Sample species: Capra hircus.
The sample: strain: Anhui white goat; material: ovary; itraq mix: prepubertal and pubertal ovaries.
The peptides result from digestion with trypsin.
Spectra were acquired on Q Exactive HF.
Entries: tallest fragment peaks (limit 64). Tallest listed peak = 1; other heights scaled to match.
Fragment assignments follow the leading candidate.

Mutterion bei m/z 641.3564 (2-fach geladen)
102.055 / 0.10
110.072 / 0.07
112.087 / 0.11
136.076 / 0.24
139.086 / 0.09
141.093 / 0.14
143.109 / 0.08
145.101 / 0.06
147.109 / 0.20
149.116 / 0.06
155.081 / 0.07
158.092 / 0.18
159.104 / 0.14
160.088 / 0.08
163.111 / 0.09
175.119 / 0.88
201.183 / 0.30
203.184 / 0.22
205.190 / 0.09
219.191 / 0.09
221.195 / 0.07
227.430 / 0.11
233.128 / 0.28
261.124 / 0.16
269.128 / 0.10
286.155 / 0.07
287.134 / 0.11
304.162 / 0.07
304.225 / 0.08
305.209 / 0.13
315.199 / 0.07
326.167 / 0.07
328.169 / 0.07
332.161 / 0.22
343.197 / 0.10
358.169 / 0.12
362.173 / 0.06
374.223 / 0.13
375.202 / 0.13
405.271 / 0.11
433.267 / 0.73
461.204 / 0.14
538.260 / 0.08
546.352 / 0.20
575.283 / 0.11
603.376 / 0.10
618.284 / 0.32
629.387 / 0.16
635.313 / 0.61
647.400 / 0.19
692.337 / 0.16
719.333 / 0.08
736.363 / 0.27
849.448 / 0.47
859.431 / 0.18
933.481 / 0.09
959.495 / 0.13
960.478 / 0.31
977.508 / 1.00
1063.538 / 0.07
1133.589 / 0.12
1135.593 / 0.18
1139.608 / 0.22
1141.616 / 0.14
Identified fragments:
m/z 175.119: y1
m/z 304.162: y2
m/z 375.202: y3
m/z 538.260: y4
m/z 635.313: y5
m/z 736.363: y6
m/z 849.448: y7
m/z 433.267: b1
m/z 546.352: b2
m/z 647.400: b3
m/z 158.092: y1-NH3
m/z 286.155: y2-H2O
m/z 287.134: y2-NH3
m/z 358.169: y3-NH3
m/z 261.124: y4-NH3++
m/z 618.284: y5-NH3
m/z 719.333: y6-NH3
m/z 629.387: b3-H2O
m/z 405.271: a1
m/z 332.161: internal-PYA
m/z 362.173: internal-TPY
m/z 461.204: internal-PYAE
m/z 102.055: imm(E)
m/z 112.087: imm(R-NH3)
m/z 136.076: imm(Y)
Interpretation: (+304.21)-QLTPYAER, firm
Elemental formula: C50[13C]7H92N15[15N]O17
Mass error: -3.8 ppm
Backbone bonds with an ion: 7 of 7
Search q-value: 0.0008
Measured neutral mass: 1280.698 Da